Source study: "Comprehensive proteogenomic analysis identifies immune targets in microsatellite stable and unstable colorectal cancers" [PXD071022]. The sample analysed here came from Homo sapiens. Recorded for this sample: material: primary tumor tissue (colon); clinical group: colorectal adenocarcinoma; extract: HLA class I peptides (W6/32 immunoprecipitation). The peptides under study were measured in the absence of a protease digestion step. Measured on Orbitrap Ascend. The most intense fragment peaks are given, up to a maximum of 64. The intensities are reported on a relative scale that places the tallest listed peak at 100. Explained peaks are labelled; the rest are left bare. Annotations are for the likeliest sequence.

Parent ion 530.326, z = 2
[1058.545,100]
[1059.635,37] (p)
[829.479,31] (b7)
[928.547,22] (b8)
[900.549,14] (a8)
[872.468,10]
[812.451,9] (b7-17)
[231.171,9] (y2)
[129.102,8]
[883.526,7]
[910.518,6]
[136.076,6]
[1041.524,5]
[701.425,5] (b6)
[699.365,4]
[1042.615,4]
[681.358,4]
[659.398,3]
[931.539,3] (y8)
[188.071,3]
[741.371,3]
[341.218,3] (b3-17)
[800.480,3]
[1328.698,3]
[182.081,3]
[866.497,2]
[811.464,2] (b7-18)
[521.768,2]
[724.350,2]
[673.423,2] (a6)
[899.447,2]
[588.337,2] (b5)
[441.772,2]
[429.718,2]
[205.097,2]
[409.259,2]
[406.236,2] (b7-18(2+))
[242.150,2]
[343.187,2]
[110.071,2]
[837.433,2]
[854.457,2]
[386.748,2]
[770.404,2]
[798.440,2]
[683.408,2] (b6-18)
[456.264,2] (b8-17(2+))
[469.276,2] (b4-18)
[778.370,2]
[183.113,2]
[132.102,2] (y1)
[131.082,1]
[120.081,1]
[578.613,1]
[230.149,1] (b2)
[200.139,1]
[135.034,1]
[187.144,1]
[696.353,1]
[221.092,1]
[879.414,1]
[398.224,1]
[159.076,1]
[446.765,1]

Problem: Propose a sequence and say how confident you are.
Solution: KTKETIQVL, secure, 99%

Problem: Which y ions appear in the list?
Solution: y1, y2 and y8.